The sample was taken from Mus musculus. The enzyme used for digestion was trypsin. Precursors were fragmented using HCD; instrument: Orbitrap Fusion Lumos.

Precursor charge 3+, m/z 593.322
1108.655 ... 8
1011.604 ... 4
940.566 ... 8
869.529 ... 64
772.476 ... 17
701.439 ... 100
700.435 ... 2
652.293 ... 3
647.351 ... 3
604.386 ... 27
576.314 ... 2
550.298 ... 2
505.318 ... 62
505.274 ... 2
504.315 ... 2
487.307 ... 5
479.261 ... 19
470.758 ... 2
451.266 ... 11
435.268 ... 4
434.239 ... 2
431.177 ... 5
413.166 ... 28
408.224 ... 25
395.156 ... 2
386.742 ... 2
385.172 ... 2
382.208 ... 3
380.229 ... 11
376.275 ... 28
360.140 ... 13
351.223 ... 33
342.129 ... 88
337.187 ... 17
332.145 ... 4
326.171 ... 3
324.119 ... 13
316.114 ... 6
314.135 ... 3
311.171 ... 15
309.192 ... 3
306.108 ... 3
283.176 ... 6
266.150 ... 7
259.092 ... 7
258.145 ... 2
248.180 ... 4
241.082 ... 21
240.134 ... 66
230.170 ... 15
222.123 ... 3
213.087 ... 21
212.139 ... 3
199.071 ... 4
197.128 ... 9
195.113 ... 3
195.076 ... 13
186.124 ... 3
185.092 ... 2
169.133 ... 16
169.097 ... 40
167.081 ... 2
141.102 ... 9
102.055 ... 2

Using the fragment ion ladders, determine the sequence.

The precursor ion at m/z 593.322 carries charge 3+, so its neutral mass is 1776.944 Da.

y series, C-terminal residue first, counted from water plus a proton (19.018):
y1 376.275: +357.257 = K(+229.16)
y2 505.318: +129.043 = E
y3 604.386: +99.068 = V
y4 701.439: +97.053 = P
y5 772.476: +71.037 = A
y6 869.529: +97.053 = P
y7 940.566: +71.037 = A
y8 1011.604: +71.038 = A
y9 1108.655: +97.051 = P
Gap from the last y ion to MH+: 669.30 = a gap (residues unknown)

Start at 1.007 (a proton) and follow the b series from the N-terminus:
b2 259.092: +258.085 = maybe E + E
b3 360.140: +101.048 = T
b4 431.177: +71.037 = A

b 431.177 plus y 1108.655 differs from the neutral mass plus two protons by 239.13 = a gap (residues unknown)

Putting the steps together: (258.085 Da)TA(239.13 Da)PAAPAPVEK(+229.16). This is not a full sequence.

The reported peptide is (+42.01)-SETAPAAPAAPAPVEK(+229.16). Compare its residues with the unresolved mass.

258.085: (+42.01)-SE, 258.085 by calculation
239.13: PAA, 239.127 by calculation
Whole peptide: calculated 1776.946 Da, measured 1776.944.

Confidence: 0.99
Assignments:
- a1, 102.06
- internal AP-CO, 141.10
- internal AP, 169.10
- internal PV-CO, 169.13
- internal PV, 197.13
- tag ion, 230.17
- internal APA, 240.13
- b2-H2O, 241.08
- b2, 259.09
- internal PAP, 266.15
- internal APAA, 311.17
- internal PVE, 326.17
- a3, 332.15
- internal PAAP, 337.19
- b3-H2O, 342.13
- y4++, 351.22
- b3, 360.14
- y1, 376.28
- y5++, 386.74
- internal PAAPA, 408.22
- b4-H2O, 413.17
- b4, 431.18
- y6++, 435.27
- internal PAAPAA, 479.26
- y2-H2O, 487.31
- internal PAAPAP, 505.27
- y2, 505.32
- y3, 604.39
- b7-H2O, 652.29
- y4, 701.44
- y5, 772.48
- y6, 869.53
- y7, 940.57
- y8, 1011.60
- y9, 1108.66